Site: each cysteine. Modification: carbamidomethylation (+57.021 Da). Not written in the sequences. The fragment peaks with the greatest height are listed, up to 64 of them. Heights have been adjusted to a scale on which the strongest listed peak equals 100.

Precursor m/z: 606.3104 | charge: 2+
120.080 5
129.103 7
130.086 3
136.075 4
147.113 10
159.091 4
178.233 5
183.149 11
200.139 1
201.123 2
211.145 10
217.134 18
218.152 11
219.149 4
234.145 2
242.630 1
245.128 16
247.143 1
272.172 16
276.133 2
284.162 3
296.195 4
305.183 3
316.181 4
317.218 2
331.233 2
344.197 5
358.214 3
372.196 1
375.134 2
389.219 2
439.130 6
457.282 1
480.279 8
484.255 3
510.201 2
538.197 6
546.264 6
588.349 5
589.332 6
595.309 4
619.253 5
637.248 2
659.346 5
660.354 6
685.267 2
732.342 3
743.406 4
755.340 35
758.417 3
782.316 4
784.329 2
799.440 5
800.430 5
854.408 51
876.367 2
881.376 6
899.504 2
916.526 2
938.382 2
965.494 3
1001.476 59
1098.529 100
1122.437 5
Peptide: LPFVCDYVAK
ID confidence: very strong, 99%
Modified residues: only the fixed ones | Elemental formula: C57H86N12O15S | Calculated mass: 1210.6056 Da | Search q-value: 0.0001 | Source protein: Probable glutamine--tRNA ligase (LOC113508384, A0A7E5X451) | Location: 68-77 | Protein's organism: Trichoplusia ni | Measured neutral mass: 1210.606 Da | Order not fixed by the main ion series: none
Peaks accounted for: 147.113 -> y1 | 218.152 -> y2 | 317.218 -> y3 | 480.279 -> y4 | 595.309 -> y5 | 755.340 -> y6 | 854.408 -> y7 | 1001.476 -> y8 | 1098.529 -> y9 | 211.145 -> b2 | 358.214 -> b3 | 457.282 -> b4 | 732.342 -> b6 | 129.103 -> y1-H2O | 130.086 -> y1-NH3 | 200.139 -> y2-H2O | 201.123 -> y2-NH3 | 183.149 -> a2 | 217.134 -> internal PF-CO | 219.149 -> internal FV-CO | 245.128 -> internal PF | 247.143 -> internal FV | 344.197 -> internal PFV | 375.134 -> internal VCD | 439.130 -> internal CDY | 538.197 -> internal VCDY | 619.253 -> internal PFVCD | 782.316 -> internal PFVCDY | 120.080 -> immonium F | 136.075 -> immonium Y

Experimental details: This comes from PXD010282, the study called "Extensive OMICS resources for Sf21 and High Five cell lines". Species listed for the study: Spodoptera frugiperda and Trichoplusia ni. Experimental condition: strain: High Five; material: cells; extract: tryptic peptides, high pH reversed-phase prefractionated; method: MaxQuant Andromeda peak list, HCD FTMS. Enzyme used for proteolysis: trypsin. Where isotope peaks gave a fragment's charge, it was converted to its singly charged m/z.